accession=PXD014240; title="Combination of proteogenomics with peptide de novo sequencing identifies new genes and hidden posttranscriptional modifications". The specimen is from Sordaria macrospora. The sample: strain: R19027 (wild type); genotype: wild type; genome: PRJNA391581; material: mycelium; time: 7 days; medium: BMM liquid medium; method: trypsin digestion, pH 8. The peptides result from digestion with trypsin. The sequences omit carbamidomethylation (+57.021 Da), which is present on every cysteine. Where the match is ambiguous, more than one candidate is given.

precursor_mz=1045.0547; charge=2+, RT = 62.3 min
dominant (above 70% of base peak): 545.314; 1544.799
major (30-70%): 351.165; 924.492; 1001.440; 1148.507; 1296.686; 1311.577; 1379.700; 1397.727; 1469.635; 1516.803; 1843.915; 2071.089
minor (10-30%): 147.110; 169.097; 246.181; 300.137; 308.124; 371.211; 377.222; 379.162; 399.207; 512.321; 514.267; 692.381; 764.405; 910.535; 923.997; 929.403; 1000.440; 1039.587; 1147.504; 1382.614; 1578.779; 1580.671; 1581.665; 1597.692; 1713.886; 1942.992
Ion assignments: 147.110: y1 | 246.181: y2 | 377.222: y3 | 545.314: y5 | 692.381: y6 | 1379.700: y12 | 923.997: y16++ | 512.321: b4 | 910.535: b8 | 1039.587: b9 | 1296.686: b11 | 1397.727: b12 | 1544.799: b13 | 1843.915: b16 | 1942.992: b17 | 1516.803: a13 | 169.097: internal PA | 300.137: internal PAM | 399.207: internal PAMV
Best match: IELRPTSIEQETFPAMVK
Confidence: 99%
Lower-ranked matches: none close
PTMs: none
Intensity explained: 54%
Backbone bonds with an ion: 11 of 17
Protein: Mannose-1-phosphate guanyltransferase (SMACR_07928, A0A8S8ZBS7)
Protein positions: 187-204
Order not shown by the fragments: I1-E2, L3-R4, P5-T6, S7-I8, Q10-E11, P14-A15
Further peaks fit a co-eluting peptide: ASGYIQSAYFAGNEDYGFK [z=2] - 379.162: b4 | 514.267: y4 | 929.403: y8 | 1000.440: y9 | 1147.504: y10